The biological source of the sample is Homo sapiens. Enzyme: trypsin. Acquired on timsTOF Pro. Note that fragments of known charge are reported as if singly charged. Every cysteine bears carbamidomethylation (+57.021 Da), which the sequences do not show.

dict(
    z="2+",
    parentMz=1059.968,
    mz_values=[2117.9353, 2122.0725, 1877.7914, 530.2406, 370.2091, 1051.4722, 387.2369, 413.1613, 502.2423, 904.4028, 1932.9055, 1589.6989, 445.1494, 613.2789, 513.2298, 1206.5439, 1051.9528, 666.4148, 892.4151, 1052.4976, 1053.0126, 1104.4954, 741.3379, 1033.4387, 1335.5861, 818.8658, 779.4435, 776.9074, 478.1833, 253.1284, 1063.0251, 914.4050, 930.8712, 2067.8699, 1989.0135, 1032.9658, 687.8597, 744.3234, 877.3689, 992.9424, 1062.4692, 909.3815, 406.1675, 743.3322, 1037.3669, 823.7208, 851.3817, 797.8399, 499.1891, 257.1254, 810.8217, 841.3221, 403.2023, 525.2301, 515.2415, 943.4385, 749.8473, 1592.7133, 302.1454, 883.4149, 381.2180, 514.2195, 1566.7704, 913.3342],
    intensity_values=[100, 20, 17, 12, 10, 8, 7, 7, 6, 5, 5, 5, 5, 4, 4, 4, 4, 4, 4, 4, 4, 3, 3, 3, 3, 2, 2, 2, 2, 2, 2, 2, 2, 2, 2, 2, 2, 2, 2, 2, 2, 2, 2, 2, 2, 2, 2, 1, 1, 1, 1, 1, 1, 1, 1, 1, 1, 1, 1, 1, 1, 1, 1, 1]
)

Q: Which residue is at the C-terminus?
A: The residue is histidine (H).

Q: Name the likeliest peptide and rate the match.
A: IQQCPGTETAEYQSLCPH
Match probability: 0.99

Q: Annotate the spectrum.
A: 253.1284 [y2] | 370.2091 [b3] | 413.1613 [y3] | 502.2423 [a4] | 530.2406 [b4] | 613.2789 [y5] | 741.3379 [y6] | 904.4028 [y7] | 914.4050 [b8] | 930.8712 [y16-NH3(2+)] | 1033.4387 [y8] | 1104.4954 [y9] | 1589.6989 [y14] | 1877.7914 [y16]

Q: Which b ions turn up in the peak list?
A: b3, b4 and b8.